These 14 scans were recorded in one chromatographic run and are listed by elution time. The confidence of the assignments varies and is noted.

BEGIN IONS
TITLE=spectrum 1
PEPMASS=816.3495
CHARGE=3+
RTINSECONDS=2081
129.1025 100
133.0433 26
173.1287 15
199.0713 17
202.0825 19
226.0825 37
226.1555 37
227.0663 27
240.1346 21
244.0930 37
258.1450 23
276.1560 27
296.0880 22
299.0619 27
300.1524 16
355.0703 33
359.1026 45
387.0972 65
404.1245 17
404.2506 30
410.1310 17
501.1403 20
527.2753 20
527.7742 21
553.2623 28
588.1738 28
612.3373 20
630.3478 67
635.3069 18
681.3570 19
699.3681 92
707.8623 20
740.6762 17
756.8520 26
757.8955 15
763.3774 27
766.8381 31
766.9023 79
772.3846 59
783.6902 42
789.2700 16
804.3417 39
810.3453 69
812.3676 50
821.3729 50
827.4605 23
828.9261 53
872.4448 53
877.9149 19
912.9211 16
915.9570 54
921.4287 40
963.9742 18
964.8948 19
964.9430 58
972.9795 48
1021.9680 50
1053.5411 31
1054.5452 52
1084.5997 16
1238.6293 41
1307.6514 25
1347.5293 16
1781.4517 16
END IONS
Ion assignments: y2 at 276.16, y3 at 404.25, y5 at 630.35, y11(2+) at 635.31, y13(2+) at 756.85, y14(2+) at 821.37, y15(2+) at 877.91, y16(2+) at 921.43, y17(2+) at 964.94, y18(2+) at 1021.97, b2 at 244.09, b3 at 404.12, y1-H2O at 129.10, y2-H2O at 258.15, y5-H2O at 612.34, y6-H3PO4 at 699.37, y7-H3PO4 at 827.46, y10-H3PO4 at 1084.60, y13-H3PO4(2+) at 707.86, y14-H3PO4(2+) at 772.38, y14-H2O(2+) at 812.37, y15-H3PO4(2+) at 828.93, y16-H3PO4(2+) at 872.44, y16-NH3(2+) at 912.92, y17-H3PO4(2+) at 915.96, y18-H3PO4(2+) at 972.98, b2-H2O at 226.08, b2-NH3 at 227.07, b3-NH3 at 387.10, b4-NH3 at 501.14, b5-NH3 at 588.17, precursor-NH3(3+) at 810.35, internal-NS at 202.08, Imm-C(cam) at 133.04
Rank 1: ENC(+57.02)NSSIEENSGTVKS(+79.97)PEKEK selected as M+1
Assignment confidence: 0.90
Modified residues: carbamidomethylation on C3 and phosphorylation on S16; Intensity explained: 62%

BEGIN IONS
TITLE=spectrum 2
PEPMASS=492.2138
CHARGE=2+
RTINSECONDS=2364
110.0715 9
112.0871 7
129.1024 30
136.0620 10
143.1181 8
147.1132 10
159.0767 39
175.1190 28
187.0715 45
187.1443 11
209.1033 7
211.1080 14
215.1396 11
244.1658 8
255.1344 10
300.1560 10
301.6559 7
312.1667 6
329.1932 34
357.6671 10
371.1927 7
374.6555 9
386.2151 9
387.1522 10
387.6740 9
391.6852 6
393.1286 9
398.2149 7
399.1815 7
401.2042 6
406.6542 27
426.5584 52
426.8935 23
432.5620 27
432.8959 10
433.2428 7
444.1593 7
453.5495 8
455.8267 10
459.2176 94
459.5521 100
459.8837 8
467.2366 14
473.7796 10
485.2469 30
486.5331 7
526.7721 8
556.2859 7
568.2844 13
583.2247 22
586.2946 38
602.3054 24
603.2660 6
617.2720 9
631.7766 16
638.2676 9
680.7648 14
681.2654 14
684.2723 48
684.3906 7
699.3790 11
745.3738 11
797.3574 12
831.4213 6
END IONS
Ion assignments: y1 at 175.12, y3 at 329.19, y5 at 583.22, y6 at 684.27, y7 at 797.36, y7(2+) at 399.18, b2 at 187.07, b3 at 300.16, b4 at 401.20, y3-NH3 at 312.17, y4-H3PO4 at 398.21, y5-H3PO4 at 485.25, y6-H3PO4 at 586.29, y7-H3PO4 at 699.38, a2 at 159.08, Imm-R-NH3 at 112.09
Rank 1: DALTSS(+79.97)PGR
Assignment confidence: 0.90
Alternatives: DALTS(+79.97)SPGR (confidence 0.10)
Modified residues: phosphorylation on S6; Intensity explained: 32%

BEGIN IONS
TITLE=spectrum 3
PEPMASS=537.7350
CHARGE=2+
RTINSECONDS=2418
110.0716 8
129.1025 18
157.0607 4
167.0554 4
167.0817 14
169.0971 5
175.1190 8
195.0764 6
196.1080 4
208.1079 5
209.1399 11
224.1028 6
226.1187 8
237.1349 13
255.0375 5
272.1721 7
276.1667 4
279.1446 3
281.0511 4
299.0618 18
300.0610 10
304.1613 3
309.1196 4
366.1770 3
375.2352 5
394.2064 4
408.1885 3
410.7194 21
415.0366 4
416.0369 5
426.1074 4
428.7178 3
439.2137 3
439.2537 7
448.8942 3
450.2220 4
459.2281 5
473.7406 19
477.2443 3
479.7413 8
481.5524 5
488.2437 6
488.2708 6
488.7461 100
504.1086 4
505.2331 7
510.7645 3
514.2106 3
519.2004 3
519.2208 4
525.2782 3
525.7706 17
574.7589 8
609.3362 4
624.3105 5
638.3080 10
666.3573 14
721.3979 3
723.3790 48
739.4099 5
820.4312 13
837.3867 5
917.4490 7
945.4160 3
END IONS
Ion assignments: y1 at 175.12, y2 at 276.17, y3 at 375.24, y5 at 609.34, y6 at 666.36, y7 at 723.38, y8 at 820.43, y8(2+) at 410.72, b2 at 255.04, b2-H3PO4 at 157.06, precursor-H3PO4(2+) at 488.75
Rank 1: SS(+79.97)PGGAYVTR
Assignment confidence: 0.65
Alternatives: S(+79.97)SPGGAYVTR (confidence 0.30)

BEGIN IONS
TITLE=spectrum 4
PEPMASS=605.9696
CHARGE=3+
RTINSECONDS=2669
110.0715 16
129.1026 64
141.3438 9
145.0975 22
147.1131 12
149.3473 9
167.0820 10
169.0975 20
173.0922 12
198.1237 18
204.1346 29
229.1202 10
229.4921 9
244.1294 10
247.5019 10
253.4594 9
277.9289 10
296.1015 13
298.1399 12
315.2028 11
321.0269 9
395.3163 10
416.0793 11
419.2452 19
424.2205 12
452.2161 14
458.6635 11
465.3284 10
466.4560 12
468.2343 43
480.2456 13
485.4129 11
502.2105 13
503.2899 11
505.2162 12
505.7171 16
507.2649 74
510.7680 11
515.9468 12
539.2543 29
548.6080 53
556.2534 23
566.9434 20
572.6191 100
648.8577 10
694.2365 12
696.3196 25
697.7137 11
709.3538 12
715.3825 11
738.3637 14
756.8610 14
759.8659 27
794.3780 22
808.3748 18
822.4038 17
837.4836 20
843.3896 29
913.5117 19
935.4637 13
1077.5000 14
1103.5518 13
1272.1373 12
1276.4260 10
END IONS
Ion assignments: y1 at 147.11, y3 at 315.20, y8 at 935.46, y8(2+) at 468.23, y10 at 1103.55, y14(2+) at 738.36, y16(2+) at 822.40, y16(3+) at 548.61, b2 at 173.09, y1-H2O at 129.10, y8-H3PO4 at 837.48, y8-H3PO4(2+) at 419.25, y10-H3PO4(2+) at 503.29, b5-H2O at 452.22, a2 at 145.10
Rank 1: TAPAETAAPAPVEKS(+79.97)PAK
Assignment confidence: 0.90
Modified residues: phosphorylation on S15; Intensity explained: 28%

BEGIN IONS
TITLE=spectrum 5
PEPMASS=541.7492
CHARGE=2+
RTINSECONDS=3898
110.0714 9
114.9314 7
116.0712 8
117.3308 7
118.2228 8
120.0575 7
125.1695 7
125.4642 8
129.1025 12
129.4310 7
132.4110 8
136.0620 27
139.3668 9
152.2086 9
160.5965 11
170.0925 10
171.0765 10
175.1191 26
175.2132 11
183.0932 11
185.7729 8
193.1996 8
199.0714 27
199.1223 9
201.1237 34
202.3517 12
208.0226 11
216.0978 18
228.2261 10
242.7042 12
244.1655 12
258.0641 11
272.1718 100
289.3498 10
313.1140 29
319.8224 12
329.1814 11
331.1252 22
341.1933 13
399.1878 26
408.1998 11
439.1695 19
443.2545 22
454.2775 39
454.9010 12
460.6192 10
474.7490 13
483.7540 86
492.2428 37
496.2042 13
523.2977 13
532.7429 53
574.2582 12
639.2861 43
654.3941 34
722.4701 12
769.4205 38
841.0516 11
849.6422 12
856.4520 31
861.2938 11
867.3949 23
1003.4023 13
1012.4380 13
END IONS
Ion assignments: y1 at 175.12, y2 at 272.17, y3 at 439.17, y5 at 639.29, y7 at 867.39, b2 at 216.10, b3 at 331.13, y3-H3PO4 at 341.19, y4-H3PO4 at 454.28, y6-H3PO4 at 654.39, y7-H3PO4 at 769.42, y8-H3PO4 at 856.45, b2-NH3 at 199.07, b3-H2O at 313.11, precursor-H2O(2+) at 532.74, internal-IS at 201.12
Rank 1: QSDISIS(+79.97)PR
Assignment confidence: 0.99
Modified residues: phosphorylation on S7; Intensity explained: 46%

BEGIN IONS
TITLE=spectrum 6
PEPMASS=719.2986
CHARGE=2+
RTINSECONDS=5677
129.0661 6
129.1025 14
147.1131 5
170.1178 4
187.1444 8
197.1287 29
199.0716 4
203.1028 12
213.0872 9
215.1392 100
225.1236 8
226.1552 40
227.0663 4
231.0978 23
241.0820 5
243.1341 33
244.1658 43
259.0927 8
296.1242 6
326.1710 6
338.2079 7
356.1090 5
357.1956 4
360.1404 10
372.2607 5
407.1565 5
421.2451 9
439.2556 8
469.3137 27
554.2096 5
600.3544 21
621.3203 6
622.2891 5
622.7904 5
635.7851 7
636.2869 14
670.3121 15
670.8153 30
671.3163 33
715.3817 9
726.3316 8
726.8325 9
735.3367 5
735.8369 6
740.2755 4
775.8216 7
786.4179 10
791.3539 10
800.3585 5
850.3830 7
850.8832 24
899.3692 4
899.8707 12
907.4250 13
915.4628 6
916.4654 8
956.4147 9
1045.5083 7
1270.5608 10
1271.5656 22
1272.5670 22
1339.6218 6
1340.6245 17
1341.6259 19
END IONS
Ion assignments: y1 at 147.11, y2 at 244.17, y3 at 372.26, y4 at 469.31, y5 at 600.35, y6 at 715.38, y7 at 786.42, y8 at 915.46, y1-H2O at 129.10, y2-H2O at 226.16, b3-H3PO4 at 296.12, b5-H3PO4 at 554.21, b7-H3PO4 at 740.28, precursor-H3PO4(2+) at 670.31
Rank 1: PS(+79.97)EEEADMPKPK
Assignment confidence: 0.90
Modified residues: phosphorylation on S2; Intensity explained: 25%

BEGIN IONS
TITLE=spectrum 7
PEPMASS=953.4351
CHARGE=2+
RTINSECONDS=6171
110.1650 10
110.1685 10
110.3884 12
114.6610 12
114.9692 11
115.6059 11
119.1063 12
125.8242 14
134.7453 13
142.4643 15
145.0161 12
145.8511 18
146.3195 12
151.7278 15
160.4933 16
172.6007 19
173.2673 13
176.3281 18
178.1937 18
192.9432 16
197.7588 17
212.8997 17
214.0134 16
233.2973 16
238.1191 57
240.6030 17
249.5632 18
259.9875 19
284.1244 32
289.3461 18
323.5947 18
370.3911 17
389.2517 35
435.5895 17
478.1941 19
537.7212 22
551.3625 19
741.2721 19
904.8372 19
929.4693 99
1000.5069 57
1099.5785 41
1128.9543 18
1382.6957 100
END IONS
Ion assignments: y3 at 389.25, y8 at 929.47, y9 at 1000.51, y10 at 1099.58, y13 at 1382.70, internal-PAD at 284.12
Rank 1: STS(+79.97)PAPADVAPAQEDLRT
Assignment confidence: 0.50
Alternatives: S(+79.97)TSPAPADVAPAQEDLRT (confidence 0.30); ST(+79.97)SPAPADVAPAQEDLRT (confidence 0.05)

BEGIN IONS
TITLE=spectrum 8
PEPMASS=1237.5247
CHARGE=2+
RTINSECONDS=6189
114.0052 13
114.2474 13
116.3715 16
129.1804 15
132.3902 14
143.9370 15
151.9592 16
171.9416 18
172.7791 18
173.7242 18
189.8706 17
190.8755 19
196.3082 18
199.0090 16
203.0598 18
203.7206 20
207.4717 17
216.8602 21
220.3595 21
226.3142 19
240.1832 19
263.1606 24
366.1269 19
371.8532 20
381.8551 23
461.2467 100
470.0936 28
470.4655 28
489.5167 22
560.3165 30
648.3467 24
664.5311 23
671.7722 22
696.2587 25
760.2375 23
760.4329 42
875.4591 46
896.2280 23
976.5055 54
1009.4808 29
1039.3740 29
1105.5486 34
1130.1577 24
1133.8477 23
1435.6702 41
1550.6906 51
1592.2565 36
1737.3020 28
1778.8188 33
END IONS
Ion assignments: y4 at 461.25, y5 at 560.32, y7 at 760.43, y8 at 875.46, y9 at 976.51, y10 at 1105.55, y13 at 1435.67, y14 at 1550.69, b10 at 1039.37
Rank 1: ASGGS(+79.97)QENLDNDTETDSLVSAQR
Assignment confidence: 0.55
Alternatives: AS(+79.97)GGSQENLDNDTETDSLVSAQR (confidence 0.35)

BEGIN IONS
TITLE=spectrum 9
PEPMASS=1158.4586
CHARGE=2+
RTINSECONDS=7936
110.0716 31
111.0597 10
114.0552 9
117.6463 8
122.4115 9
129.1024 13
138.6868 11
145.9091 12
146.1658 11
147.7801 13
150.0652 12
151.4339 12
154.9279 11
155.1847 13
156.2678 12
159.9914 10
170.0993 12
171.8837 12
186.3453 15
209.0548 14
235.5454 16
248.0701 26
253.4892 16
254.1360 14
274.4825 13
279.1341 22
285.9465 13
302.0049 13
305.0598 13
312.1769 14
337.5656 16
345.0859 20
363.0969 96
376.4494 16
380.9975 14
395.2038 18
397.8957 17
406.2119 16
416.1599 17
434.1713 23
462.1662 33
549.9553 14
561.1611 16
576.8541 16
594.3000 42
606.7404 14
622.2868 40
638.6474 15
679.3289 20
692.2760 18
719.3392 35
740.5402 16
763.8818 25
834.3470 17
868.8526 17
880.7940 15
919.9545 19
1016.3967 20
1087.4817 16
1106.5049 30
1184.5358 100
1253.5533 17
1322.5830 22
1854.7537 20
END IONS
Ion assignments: y2 at 279.13, y9 at 1087.48, y10 at 1184.54, y16 at 1854.75, b2 at 248.07, b3 at 363.10, b4 at 462.17, y11-H3PO4 at 1253.55, b3-H2O at 345.09, a4 at 434.17, Imm-H at 110.07
Rank 1: C(+57.02)SDVSELSSS(+79.97)PPGPYHQEPY
Assignment confidence: 0.55
Alternatives: C(+57.02)SDVSELS(+79.97)SSPPGPYHQEPY (confidence 0.05)

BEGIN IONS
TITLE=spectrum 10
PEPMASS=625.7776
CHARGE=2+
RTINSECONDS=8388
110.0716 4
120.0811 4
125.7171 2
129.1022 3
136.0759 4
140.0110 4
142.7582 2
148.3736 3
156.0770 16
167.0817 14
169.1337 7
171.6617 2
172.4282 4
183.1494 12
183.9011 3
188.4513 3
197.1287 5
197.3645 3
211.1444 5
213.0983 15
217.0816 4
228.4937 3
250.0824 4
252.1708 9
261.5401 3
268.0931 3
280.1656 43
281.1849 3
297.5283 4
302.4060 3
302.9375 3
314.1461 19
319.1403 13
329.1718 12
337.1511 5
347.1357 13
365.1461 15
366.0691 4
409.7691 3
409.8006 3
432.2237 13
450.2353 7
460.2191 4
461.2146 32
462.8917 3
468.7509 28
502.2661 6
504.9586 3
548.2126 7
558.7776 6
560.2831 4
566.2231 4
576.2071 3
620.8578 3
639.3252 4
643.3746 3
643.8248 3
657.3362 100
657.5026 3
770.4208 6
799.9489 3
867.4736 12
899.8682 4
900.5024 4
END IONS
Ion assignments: y1 at 156.08, y2 at 213.10, y3 at 314.15, y4 at 461.21, y5 at 560.28, y6 at 657.34, y6(2+) at 329.17, y7 at 770.42, y8 at 867.47, b2 at 217.08, y6-H2O at 639.33, y9-H3PO4(2+) at 468.75, b3-H2O at 366.07, b5-H2O at 576.21, internal-PV-CO at 169.13, internal-PL-CO at 183.15, internal-PV at 197.13, internal-PL at 211.14, internal-PVFTG at 502.27, Imm-H at 110.07, Imm-F at 120.08
Rank 1: ESS(+79.97)PLPVFTGH
Assignment confidence: 0.99
Modified residues: phosphorylation on S3; Intensity explained: 55%

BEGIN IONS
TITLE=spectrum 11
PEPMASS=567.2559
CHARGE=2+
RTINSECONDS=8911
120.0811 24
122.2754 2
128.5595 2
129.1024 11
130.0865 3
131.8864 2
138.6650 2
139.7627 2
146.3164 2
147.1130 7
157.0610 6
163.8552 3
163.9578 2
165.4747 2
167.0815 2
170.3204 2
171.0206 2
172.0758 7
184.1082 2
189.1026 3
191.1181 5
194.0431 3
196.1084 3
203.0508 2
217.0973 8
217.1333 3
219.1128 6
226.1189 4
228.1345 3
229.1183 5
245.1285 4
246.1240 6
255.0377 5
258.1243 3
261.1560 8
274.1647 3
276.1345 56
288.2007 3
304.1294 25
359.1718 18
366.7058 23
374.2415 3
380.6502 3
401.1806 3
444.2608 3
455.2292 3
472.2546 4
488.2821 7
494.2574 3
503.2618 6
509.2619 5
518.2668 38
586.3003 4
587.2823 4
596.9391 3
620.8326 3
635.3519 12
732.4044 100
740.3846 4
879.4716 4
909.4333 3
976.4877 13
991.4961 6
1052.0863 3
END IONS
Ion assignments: y1 at 147.11, y2 at 261.16, y3 at 374.24, y4 at 488.28, y5 at 635.35, y6 at 732.40, y6(2+) at 366.71, y7 at 879.47, b2 at 255.04, y1-H2O at 129.10, y1-NH3 at 130.09, b2-H3PO4 at 157.06, b3-H3PO4 at 304.13, b4-H3PO4 at 401.18, precursor-H3PO4(2+) at 518.27, internal-FP-CO at 217.13, internal-NL at 228.13, internal-FP at 245.13, internal-PFN at 359.17, internal-PFNL at 472.25, internal-PFNLN at 586.30, Imm-F at 120.08
Rank 1: SS(+79.97)FPFNLNK
Assignment confidence: 0.60
Alternatives: S(+79.97)SFPFNLNK (confidence 0.40)

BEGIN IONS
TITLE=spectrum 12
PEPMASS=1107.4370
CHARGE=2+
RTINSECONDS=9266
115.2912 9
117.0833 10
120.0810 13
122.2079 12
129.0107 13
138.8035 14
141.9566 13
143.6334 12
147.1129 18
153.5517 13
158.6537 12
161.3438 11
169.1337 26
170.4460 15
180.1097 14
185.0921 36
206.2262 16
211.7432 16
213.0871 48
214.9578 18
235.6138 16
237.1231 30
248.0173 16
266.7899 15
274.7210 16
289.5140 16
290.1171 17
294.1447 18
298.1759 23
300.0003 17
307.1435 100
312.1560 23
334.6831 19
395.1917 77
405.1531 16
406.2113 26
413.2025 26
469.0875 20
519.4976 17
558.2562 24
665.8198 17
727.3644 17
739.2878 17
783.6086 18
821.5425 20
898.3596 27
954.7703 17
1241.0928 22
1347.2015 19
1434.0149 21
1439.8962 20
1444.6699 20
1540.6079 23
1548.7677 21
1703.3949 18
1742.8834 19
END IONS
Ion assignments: y1 at 147.11, y2 at 307.14, y3 at 406.21, y7 at 898.36, b2 at 213.09, b3 at 312.16, b4 at 413.20, y2-NH3 at 290.12, y13-H3PO4 at 1540.61, b3-H2O at 294.14, b4-H2O at 395.19, b5-H2O at 558.26, a2 at 185.09, internal-PVT at 298.18, Imm-F at 120.08
Rank 1: DPVTYVS(+79.97)ETDEDDDFVC(+57.02)K
Assignment confidence: 0.55
Alternatives: DPVTYVSET(+79.97)DEDDDFVC(+57.02)K (confidence 0.25)

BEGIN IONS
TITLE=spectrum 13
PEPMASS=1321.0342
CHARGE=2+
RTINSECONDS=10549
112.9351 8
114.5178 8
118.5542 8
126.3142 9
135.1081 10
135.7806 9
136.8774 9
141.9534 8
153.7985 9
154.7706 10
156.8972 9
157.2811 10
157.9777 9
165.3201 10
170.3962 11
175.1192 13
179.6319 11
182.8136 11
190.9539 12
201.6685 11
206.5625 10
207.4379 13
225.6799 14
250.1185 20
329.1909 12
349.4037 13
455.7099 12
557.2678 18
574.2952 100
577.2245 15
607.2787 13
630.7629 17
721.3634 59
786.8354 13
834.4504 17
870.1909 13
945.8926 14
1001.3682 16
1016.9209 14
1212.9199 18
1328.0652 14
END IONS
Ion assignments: y1 at 175.12, y5 at 574.30, y6 at 721.36, y7 at 834.45, y5-NH3 at 557.27, b5-H2O at 577.22, a2 at 250.12
Rank 1: NYSETIEVDDS(+79.97)DEDDIFPTNSR
Assignment confidence: 0.40
Alternatives: NYSET(+79.97)IEVDDSDEDDIFPTNSR (confidence 0.10); NYS(+79.97)ETIEVDDSDEDDIFPTNSR (confidence 0.05)

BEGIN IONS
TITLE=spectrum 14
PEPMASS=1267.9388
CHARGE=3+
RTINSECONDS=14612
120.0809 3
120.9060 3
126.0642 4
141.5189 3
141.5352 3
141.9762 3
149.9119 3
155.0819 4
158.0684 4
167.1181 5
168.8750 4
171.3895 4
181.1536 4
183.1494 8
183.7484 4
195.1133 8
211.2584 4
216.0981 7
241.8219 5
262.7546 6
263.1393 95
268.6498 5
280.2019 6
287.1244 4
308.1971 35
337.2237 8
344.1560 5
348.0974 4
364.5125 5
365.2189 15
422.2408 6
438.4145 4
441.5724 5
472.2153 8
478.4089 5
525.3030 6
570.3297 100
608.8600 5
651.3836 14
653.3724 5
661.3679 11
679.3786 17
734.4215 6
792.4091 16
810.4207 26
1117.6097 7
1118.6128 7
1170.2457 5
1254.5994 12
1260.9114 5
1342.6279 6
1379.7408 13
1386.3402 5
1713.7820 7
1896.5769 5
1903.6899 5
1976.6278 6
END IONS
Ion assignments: y2 at 263.14, y5 at 570.33, y14 at 1379.74, b2 at 216.10, b3 at 344.16, b4 at 472.22, b11 at 1254.60, b33(2+) at 1713.78, internal-PG at 155.08, internal-PP-CO at 167.12, internal-PP at 195.11, internal-PPL at 308.20, internal-IPGP at 365.22, internal-PGPLG at 422.24, internal-PLGSGL at 525.30, Imm-F at 120.08
Rank 1: SQQQKPEEEAVSSSQS(+79.97)PTATEIPGPLGSGLMPPLPF
Assignment confidence: 0.35
Alternatives: SQQQKPEEEAVSSS(+79.97)QSPTATEIPGPLGSGLMPPLPF (confidence 0.05); SQQQKPEEEAVSS(+79.97)SQSPTATEIPGPLGSGLMPPLPF (confidence 0.05)

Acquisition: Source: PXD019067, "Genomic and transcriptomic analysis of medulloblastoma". The origin of the sample is Mus musculus. The study asks how loss of the nuclear-envelope phosphatase CTDNEP1 drives MYC-amplified medulloblastoma. Label-free phosphoproteomics compared primary cerebellar neural progenitor cells from Ctdnep1 conditional knockout mice with control mice to find candidate CTDNEP1 substrates. Recorded for this sample: material: cerebellar neural progenitor cells (primary culture); extract: phosphopeptides. Digestion protease: trypsin. Mass spectrometer: LTQ Orbitrap Elite.